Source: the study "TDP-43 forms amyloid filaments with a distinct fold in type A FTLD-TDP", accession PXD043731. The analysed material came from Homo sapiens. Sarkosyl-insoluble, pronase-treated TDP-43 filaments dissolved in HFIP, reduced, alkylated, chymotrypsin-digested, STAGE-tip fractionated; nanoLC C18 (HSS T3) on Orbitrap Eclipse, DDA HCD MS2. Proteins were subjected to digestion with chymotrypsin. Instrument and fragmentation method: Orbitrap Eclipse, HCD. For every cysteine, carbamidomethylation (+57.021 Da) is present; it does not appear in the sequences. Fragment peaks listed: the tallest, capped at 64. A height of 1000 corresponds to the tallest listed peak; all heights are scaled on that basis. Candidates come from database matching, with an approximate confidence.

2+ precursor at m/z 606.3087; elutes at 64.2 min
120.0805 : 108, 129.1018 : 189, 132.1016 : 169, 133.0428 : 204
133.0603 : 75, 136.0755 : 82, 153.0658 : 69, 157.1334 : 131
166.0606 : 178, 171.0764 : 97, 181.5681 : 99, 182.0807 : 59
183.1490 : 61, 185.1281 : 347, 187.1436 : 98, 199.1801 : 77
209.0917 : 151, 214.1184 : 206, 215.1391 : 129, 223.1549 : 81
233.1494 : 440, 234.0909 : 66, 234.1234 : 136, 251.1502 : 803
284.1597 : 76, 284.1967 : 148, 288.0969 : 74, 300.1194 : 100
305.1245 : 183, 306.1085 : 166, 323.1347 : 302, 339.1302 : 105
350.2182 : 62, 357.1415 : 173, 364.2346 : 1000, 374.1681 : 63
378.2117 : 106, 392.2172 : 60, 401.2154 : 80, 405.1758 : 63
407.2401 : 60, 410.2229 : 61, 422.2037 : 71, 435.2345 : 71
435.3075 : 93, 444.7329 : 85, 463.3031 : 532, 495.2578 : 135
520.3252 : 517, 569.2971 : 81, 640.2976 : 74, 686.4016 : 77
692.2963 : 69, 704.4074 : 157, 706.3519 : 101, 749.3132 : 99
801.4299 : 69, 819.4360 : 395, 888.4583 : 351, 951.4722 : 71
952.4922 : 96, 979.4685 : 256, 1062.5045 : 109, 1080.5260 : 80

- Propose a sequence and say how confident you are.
  1) IHLVGPSDCTL 99%

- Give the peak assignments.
  364.23 b_3, 251.15 b_2, 463.30 b_4, 520.33 b_5, 233.15 y_2, 819.44 b_8, 979.47 b_9, 133.04 Imm-C(cam), 357.14 int GPSD, 132.10 y_1, 704.41 b_7, 215.14 y_2-H2O, 1062.50 b_10-H2O, 300.12 int PSD, 749.31 y_7, 435.31 a_4, 223.15 a_2, 401.22 b_8-H2O^2, 686.40 b_7-H2O, 951.47 a_9, 692.30 y_6, 801.43 b_8-H2O, 350.22 int HLV, 410.22 b_8^2, 407.24 int HLVG